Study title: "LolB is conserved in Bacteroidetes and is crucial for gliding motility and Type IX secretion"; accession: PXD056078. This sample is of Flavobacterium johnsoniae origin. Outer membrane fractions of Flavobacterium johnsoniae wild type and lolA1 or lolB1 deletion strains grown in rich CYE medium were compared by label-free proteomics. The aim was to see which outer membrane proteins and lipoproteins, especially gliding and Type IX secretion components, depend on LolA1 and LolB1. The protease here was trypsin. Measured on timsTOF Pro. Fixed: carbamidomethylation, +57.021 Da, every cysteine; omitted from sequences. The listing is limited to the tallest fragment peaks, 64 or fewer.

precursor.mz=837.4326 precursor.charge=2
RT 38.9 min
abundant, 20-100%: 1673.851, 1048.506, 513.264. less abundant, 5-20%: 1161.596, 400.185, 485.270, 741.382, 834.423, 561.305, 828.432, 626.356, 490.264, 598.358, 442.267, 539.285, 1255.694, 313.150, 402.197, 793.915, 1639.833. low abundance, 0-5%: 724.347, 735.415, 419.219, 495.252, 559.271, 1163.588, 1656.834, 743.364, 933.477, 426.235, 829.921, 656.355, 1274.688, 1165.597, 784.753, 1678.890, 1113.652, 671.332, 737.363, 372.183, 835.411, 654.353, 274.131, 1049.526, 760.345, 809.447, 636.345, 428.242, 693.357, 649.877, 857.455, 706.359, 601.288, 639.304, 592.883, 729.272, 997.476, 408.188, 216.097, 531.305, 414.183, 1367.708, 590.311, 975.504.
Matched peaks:
216.097,SQ internal
313.150,PSQ internal
400.185,b4
402.197,y4-NH3
419.219,y4
426.235,PSQI internal
442.267,SQIL internal
485.270,a5
490.264,y5
495.252,b5-H2O
513.264,b5
561.305,y6
598.358,a6
626.356,b6
654.353,PSQILD internal
693.357,y13-NH3++
724.347,b7-NH3
741.382,b7
793.915,y15++
828.432,p-H2O++
834.423,y8
933.477,y9
1048.506,y10
1161.596,y11
1274.688,y12
1673.851,p
Interpretation: SPSQILDVCLAANSAK (confidence 99%)
Modified residues: only the fixed ones
Calculated monoisotopic mass: 1672.8454 Da
Precursor error: +3.1 ppm
Matched intensity: 73%
Protein match: L-arabinose isomerase (araA, A5FKW3)
Position in protein: 56-71
Precursor neutral mass: 1672.851 Da